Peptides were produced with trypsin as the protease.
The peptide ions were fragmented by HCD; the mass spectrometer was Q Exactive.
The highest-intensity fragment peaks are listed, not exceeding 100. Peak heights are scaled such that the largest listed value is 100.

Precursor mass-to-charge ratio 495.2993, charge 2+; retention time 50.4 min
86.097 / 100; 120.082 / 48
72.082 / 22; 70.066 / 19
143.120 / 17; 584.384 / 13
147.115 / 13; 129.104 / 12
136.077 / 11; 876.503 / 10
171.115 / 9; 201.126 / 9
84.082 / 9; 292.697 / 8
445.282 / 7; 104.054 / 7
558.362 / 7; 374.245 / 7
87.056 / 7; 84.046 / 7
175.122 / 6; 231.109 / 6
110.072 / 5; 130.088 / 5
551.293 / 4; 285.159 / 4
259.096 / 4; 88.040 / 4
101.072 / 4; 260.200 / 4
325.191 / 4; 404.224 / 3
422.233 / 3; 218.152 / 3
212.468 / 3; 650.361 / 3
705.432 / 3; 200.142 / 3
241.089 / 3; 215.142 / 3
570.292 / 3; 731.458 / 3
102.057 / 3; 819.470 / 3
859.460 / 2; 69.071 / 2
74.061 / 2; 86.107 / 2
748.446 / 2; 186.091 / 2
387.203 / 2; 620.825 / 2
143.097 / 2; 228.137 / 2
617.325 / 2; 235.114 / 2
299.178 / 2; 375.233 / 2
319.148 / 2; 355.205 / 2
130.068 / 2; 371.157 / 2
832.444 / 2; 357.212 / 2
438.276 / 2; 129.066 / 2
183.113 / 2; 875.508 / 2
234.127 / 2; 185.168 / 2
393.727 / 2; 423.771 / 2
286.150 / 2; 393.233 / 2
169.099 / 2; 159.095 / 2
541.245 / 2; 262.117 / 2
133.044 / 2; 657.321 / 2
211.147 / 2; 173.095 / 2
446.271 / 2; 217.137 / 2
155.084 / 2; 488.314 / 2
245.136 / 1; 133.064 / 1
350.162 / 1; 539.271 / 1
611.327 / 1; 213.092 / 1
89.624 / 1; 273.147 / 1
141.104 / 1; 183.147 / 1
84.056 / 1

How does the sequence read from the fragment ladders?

Taking the precursor at m/z 495.2993 with its charge of 2+, we get a neutral mass of 988.584 Da.

From the C-terminus, the y series, with water plus one proton (19.018) as its origin:
y1 147.115: +128.097 = K
y2 260.200: +113.085 = L/I
y3 374.245: +114.045 = N
y4 445.282: +71.037 = A
y5 558.362: +113.080 = L/I
y6 705.432: +147.070 = F
y7 819.470: +114.038 = N
y8 876.503: +57.033 = G
Beyond the last y ion, up to the whole peptide (MH+): 113.09 = L/I

b series, reading in from the N-terminus, initial value a proton (1.007):
b2 171.115: +170.108 = tentatively A + V, or G + L/I, order unknown
b3 285.159: +114.044 = N

The peptide in the match is IGNFIANLK, at 988.571 Da by calculation. Telling L from I takes more than these masses.

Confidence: 99%
Matched peaks: y1 +K at 147.115, y2 +L at 260.200, y3 +N at 374.245, y4 +A at 445.282, y5 +I at 558.362, y6 +F at 705.432, y7 +N at 819.470, y8 +G at 876.503, b2 +IG at 171.115, b3 +N at 285.159, y1-H2O at 129.104, y1-NH3 at 130.088, y3-NH3 at 357.212, a2 at 143.120, internal-AN at 186.091, internal-NL-CO at 200.142, internal-NL at 228.137, immonium K-NH3 at 84.082, immonium L/I at 86.097, immonium N at 87.056, immonium F at 120.082